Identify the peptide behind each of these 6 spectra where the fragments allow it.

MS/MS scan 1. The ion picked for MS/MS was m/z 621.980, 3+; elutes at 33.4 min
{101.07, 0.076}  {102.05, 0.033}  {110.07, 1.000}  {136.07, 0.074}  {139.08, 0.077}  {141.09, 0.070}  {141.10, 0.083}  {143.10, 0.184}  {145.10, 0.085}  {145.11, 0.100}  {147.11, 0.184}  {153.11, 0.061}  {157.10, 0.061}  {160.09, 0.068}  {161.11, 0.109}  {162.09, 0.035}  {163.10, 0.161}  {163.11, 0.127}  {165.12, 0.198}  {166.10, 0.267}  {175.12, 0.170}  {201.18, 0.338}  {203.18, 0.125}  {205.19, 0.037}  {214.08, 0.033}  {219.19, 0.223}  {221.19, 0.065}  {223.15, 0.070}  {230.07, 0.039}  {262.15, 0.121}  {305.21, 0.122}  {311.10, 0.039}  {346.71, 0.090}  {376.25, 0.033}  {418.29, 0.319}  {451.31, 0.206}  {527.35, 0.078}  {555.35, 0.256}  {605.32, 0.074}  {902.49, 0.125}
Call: [+304.2054]-LHHITS[+79.9663]GELTESR
Confidence in the match: more likely than not, 65%
Close rivals: [+304.2054]-LHHIT[+79.9663]SGELTESR (less likely, 35%)
Positional isomers that this scan does not fully resolve.
Interpreted peaks for the first candidate:
{101.07, 0.076}(?)  {102.05, 0.033}(Imm-E)  {110.07, 1.000}(Imm-H)  {136.07, 0.074}(?)  {139.08, 0.077}(?)  {141.09, 0.070}(?)  {141.10, 0.083}(?)  {143.10, 0.184}(?)  {145.10, 0.085}(?)  {145.11, 0.100}(?)  {147.11, 0.184}(?)  {153.11, 0.061}(?)  {157.10, 0.061}(?)  {160.09, 0.068}(?)  {161.11, 0.109}(?)  {162.09, 0.035}(?)  {163.10, 0.161}(?)  {163.11, 0.127}(?)  {165.12, 0.198}(?)  {166.10, 0.267}(?)  {175.12, 0.170}(y1)  {201.18, 0.338}(?)  {203.18, 0.125}(?)  {205.19, 0.037}(?)  {214.08, 0.033}(?)  {219.19, 0.223}(?)  {221.19, 0.065}(?)  {223.15, 0.070}(?)  {230.07, 0.039}(?)  {262.15, 0.121}(y2)  {305.21, 0.122}(whole tag)  {311.10, 0.039}(?)  {346.71, 0.090}(b3^2)  {376.25, 0.033}(?)  {418.29, 0.319}(b1)  {451.31, 0.206}(?)  {527.35, 0.078}(a2)  {555.35, 0.256}(b2)  {605.32, 0.074}(y5)  {902.49, 0.125}(?)

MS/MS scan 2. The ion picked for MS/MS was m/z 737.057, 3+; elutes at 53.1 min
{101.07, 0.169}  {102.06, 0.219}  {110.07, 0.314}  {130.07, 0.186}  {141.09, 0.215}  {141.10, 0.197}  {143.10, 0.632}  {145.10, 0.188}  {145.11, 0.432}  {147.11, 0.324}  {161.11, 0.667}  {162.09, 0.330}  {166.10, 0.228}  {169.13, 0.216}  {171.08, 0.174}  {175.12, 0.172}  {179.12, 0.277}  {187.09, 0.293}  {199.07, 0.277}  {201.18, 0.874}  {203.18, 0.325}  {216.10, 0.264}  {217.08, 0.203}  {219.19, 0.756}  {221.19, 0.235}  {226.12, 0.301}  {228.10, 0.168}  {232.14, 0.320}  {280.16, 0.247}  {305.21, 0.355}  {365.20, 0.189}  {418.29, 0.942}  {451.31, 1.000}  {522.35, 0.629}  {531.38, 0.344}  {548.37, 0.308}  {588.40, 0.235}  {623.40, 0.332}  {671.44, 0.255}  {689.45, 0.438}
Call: [+304.2054]-LLGTIGS[+79.9663]ESETNTAK[+304.2054]
Confidence in the match: about even, 45%
Close rivals: [+304.2054]-LLGTIGSESET[+79.9663]NTAK[+304.2054] (less likely, 25%); [+304.2054]-LLGTIGSES[+79.9663]ETNTAK[+304.2054] (less likely, 20%)
Positional isomers that this scan does not fully resolve.
Source protein: Protein slender lobes (sle, Q8INM3)
Location: 1223-1237
Interpreted peaks for the first candidate:
{101.07, 0.169}(?)  {102.06, 0.219}(Imm-E)  {110.07, 0.314}(?)  {130.07, 0.186}(?)  {141.09, 0.215}(?)  {141.10, 0.197}(?)  {143.10, 0.632}(?)  {145.10, 0.188}(?)  {145.11, 0.432}(?)  {147.11, 0.324}(?)  {161.11, 0.667}(?)  {162.09, 0.330}(?)  {166.10, 0.228}(?)  {169.13, 0.216}(?)  {171.08, 0.174}(?)  {175.12, 0.172}(?)  {179.12, 0.277}(?)  {187.09, 0.293}(?)  {199.07, 0.277}(?)  {201.18, 0.874}(?)  {203.18, 0.325}(?)  {216.10, 0.264}(?)  {217.08, 0.203}(?)  {219.19, 0.756}(?)  {221.19, 0.235}(?)  {226.12, 0.301}(?)  {228.10, 0.168}(?)  {232.14, 0.320}(?)  {280.16, 0.247}(?)  {305.21, 0.355}(whole tag)  {365.20, 0.189}(?)  {418.29, 0.942}(b1)  {451.31, 1.000}(y1)  {522.35, 0.629}(y2)  {531.38, 0.344}(b2)  {548.37, 0.308}(?)  {588.40, 0.235}(b3)  {623.40, 0.332}(y3)  {671.44, 0.255}(b4-H2O)  {689.45, 0.438}(b4)

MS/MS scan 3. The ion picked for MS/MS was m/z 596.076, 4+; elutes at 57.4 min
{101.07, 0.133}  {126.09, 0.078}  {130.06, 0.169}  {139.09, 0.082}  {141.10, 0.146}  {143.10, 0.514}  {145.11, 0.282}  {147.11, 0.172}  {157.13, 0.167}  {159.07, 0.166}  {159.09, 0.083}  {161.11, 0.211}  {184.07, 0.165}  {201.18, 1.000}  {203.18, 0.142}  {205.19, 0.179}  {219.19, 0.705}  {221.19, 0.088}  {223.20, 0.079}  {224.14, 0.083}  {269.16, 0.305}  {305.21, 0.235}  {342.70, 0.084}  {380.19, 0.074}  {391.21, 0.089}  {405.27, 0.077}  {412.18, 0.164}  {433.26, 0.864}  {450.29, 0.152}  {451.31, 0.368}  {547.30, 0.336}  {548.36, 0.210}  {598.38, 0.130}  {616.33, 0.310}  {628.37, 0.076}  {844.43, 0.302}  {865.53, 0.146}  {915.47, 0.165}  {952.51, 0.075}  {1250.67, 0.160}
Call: [+304.2054]-QNS[+79.9663]LDALSFRPGIFK[+304.2054]
Confidence in the match: almost certain, 99%
Close rivals: none in contention
Formula: C91[13C]14H170N27[15N]2O31P
Theoretical neutral mass: 2380.2766 Da
Share of listed intensity explained: 35%
Backbone bonds with an ion: 5 of 14
Source protein: IP12509p (Mst27D, Q8IPI4)
Location: 184-198
Residues the ladder does not order: S3-L7, S8-R10, P11-F14
Interpreted peaks:
{101.07, 0.133}(Imm-Q)  {126.09, 0.078}(?)  {130.06, 0.169}(?)  {139.09, 0.082}(?)  {141.10, 0.146}(?)  {143.10, 0.514}(?)  {145.11, 0.282}(?)  {147.11, 0.172}(?)  {157.13, 0.167}(?)  {159.07, 0.166}(?)  {159.09, 0.083}(?)  {161.11, 0.211}(?)  {184.07, 0.165}(?)  {201.18, 1.000}(?)  {203.18, 0.142}(?)  {205.19, 0.179}(?)  {219.19, 0.705}(?)  {221.19, 0.088}(?)  {223.20, 0.079}(?)  {224.14, 0.083}(?)  {269.16, 0.305}(?)  {305.21, 0.235}(whole tag)  {342.70, 0.084}(?)  {380.19, 0.074}(?)  {391.21, 0.089}(int SFR)  {405.27, 0.077}(a1)  {412.18, 0.164}(?)  {433.26, 0.864}(b1)  {450.29, 0.152}(?)  {451.31, 0.368}(y1)  {547.30, 0.336}(b2)  {548.36, 0.210}(?)  {598.38, 0.130}(?)  {616.33, 0.310}(b3-H3PO4)  {628.37, 0.076}(y8^2)  {844.43, 0.302}(b5-H3PO4)  {865.53, 0.146}(y5)  {915.47, 0.165}(b6-H3PO4)  {952.51, 0.075}(?)  {1250.67, 0.160}(?)

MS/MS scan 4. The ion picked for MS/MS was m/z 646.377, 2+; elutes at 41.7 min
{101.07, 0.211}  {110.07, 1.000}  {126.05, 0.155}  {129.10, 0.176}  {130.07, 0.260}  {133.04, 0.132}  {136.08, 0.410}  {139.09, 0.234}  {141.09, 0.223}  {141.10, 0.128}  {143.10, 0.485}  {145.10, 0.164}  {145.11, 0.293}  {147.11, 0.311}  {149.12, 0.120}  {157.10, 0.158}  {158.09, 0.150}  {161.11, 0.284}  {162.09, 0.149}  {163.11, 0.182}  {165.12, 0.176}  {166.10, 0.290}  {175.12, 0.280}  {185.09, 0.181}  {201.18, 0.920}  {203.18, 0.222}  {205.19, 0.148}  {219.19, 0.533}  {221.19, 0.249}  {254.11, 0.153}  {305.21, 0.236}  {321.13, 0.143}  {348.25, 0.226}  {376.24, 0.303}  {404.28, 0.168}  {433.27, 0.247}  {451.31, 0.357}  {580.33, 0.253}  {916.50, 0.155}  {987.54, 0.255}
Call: [+304.2054]-AMVGIVAGGGR
Confidence in the match: about even, 60%
Close rivals: none in contention
Interpreted peaks:
{101.07, 0.211}(?)  {110.07, 1.000}(?)  {126.05, 0.155}(?)  {129.10, 0.176}(?)  {130.07, 0.260}(?)  {133.04, 0.132}(?)  {136.08, 0.410}(?)  {139.09, 0.234}(?)  {141.09, 0.223}(?)  {141.10, 0.128}(?)  {143.10, 0.485}(?)  {145.10, 0.164}(?)  {145.11, 0.293}(?)  {147.11, 0.311}(?)  {149.12, 0.120}(?)  {157.10, 0.158}(?)  {158.09, 0.150}(y1-NH3)  {161.11, 0.284}(?)  {162.09, 0.149}(?)  {163.11, 0.182}(?)  {165.12, 0.176}(?)  {166.10, 0.290}(?)  {175.12, 0.280}(y1)  {185.09, 0.181}(?)  {201.18, 0.920}(?)  {203.18, 0.222}(?)  {205.19, 0.148}(?)  {219.19, 0.533}(?)  {221.19, 0.249}(?)  {254.11, 0.153}(?)  {305.21, 0.236}(?)  {321.13, 0.143}(?)  {348.25, 0.226}(a1)  {376.24, 0.303}(b1)  {404.28, 0.168}(?)  {433.27, 0.247}(?)  {451.31, 0.357}(?)  {580.33, 0.253}(?)  {916.50, 0.155}(y10)  {987.54, 0.255}(?)

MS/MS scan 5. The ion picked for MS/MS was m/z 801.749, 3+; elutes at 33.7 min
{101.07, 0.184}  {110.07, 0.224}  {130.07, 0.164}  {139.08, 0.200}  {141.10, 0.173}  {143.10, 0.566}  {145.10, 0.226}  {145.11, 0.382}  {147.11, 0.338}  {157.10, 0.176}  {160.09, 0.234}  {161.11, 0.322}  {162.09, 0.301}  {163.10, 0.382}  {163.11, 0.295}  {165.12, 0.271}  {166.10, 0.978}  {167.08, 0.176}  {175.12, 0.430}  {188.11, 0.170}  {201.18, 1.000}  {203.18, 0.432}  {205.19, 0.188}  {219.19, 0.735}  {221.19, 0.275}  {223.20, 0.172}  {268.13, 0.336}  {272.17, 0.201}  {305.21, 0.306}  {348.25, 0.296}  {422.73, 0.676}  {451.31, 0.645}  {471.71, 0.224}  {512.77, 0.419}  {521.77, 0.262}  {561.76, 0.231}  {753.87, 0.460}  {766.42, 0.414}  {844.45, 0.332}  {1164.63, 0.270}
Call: [+304.2054]-RAS[+79.9663]QDPTVPSTIGEEK[+304.2054]
Confidence in the match: highly likely, 85%
Close rivals: [+304.2054]-RASQDPT[+79.9663]VPSTIGEEK[+304.2054] (less likely, 5%)
Positional isomers that this scan does not fully resolve.
Formula: C85[13C]14H168N27[15N]2O37P
Theoretical neutral mass: 2402.2304 Da
Share of listed intensity explained: 25%
Backbone bonds with an ion: 3 of 15
Residues the ladder does not order: R1-V8, P9-I12, G13-E15
Interpreted peaks for the first candidate:
{101.07, 0.184}(Imm-Q)  {110.07, 0.224}(?)  {130.07, 0.164}(?)  {139.08, 0.200}(?)  {141.10, 0.173}(?)  {143.10, 0.566}(?)  {145.10, 0.226}(?)  {145.11, 0.382}(?)  {147.11, 0.338}(?)  {157.10, 0.176}(?)  {160.09, 0.234}(?)  {161.11, 0.322}(?)  {162.09, 0.301}(?)  {163.10, 0.382}(?)  {163.11, 0.295}(?)  {165.12, 0.271}(?)  {166.10, 0.978}(?)  {167.08, 0.176}(?)  {175.12, 0.430}(?)  {188.11, 0.170}(?)  {201.18, 1.000}(?)  {203.18, 0.432}(?)  {205.19, 0.188}(?)  {219.19, 0.735}(?)  {221.19, 0.275}(?)  {223.20, 0.172}(?)  {268.13, 0.336}(?)  {272.17, 0.201}(?)  {305.21, 0.306}(?)  {348.25, 0.296}(?)  {422.73, 0.676}(b5-H3PO4^2)  {451.31, 0.645}(y1)  {471.71, 0.224}(?)  {512.77, 0.419}(?)  {521.77, 0.262}(b7-H3PO4^2)  {561.76, 0.231}(b7-H2O^2)  {753.87, 0.460}(b11-H2O^2)  {766.42, 0.414}(y4)  {844.45, 0.332}(b5-H3PO4)  {1164.63, 0.270}(y8)

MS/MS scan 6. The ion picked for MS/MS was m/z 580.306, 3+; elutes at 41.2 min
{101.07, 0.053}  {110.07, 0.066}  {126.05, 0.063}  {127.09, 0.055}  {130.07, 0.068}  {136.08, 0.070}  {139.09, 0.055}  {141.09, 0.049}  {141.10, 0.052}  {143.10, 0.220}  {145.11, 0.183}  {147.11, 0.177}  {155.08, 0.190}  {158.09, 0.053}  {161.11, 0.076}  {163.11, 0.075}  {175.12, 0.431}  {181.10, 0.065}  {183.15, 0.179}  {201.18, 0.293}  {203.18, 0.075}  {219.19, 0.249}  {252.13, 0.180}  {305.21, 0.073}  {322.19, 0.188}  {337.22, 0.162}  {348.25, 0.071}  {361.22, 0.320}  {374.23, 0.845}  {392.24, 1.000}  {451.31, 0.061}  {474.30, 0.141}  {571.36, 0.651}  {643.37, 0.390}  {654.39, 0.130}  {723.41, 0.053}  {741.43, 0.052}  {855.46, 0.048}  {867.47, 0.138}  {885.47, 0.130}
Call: [+304.2054]-SPPGLGSST[+79.9663]PISVR
Confidence in the match: highly likely, 90%
Close rivals: [+304.2054]-SPPGLGSS[+79.9663]TPISVR (less likely, 5%)
Positional isomers that this scan does not fully resolve.
Formula: C65[13C]7H124N20[15N]O26P
Theoretical neutral mass: 1737.8969 Da
Share of listed intensity explained: 50%
Backbone bonds with an ion: 6 of 13
Residues the ladder does not order: P2-G4, L5-T9, S12-V13
Interpreted peaks for the first candidate:
{101.07, 0.053}(?)  {110.07, 0.066}(?)  {126.05, 0.063}(?)  {127.09, 0.055}(int PG-CO)  {130.07, 0.068}(?)  {136.08, 0.070}(?)  {139.09, 0.055}(?)  {141.09, 0.049}(?)  {141.10, 0.052}(?)  {143.10, 0.220}(?)  {145.11, 0.183}(?)  {147.11, 0.177}(?)  {155.08, 0.190}(int PG)  {158.09, 0.053}(y1-NH3)  {161.11, 0.076}(?)  {163.11, 0.075}(?)  {175.12, 0.431}(y1)  {181.10, 0.065}(?)  {183.15, 0.179}(?)  {201.18, 0.293}(?)  {203.18, 0.075}(?)  {219.19, 0.249}(?)  {252.13, 0.180}(int PPG)  {305.21, 0.073}(?)  {322.19, 0.188}(?)  {337.22, 0.162}(?)  {348.25, 0.071}(?)  {361.22, 0.320}(y3)  {374.23, 0.845}(?)  {392.24, 1.000}(b1)  {451.31, 0.061}(?)  {474.30, 0.141}(y4)  {571.36, 0.651}(y5)  {643.37, 0.390}(b4)  {654.39, 0.130}(y6-H3PO4)  {723.41, 0.053}(?)  {741.43, 0.052}(y7-H3PO4)  {855.46, 0.048}(?)  {867.47, 0.138}(?)  {885.47, 0.130}(y9-H3PO4)

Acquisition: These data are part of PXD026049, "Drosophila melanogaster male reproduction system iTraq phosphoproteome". Taxonomy: Drosophila melanogaster. The study asks how Wolbachia (wMel) infection changes the phosphoproteome of the male reproductive system of Drosophila melanogaster, in relation to spermatogenesis. Male reproductive systems from Wolbachia-infected flies and uninfected (Wolbachia-free) flies were compared in three biological replicates each using iTRAQ labelling and phosphopeptide enrichment. Sample conditions: material: male reproductive system (testis, accessory gland, ejaculatory duct, ejaculatory bulb); extract: TiO2 phosphopeptide enrichment; mixed conditions: Wolbachia wMel-infected and uninfected males, 3 replicates each. Protease: trypsin. MS/MS on Q Exactive HF, fragmentation by HCD.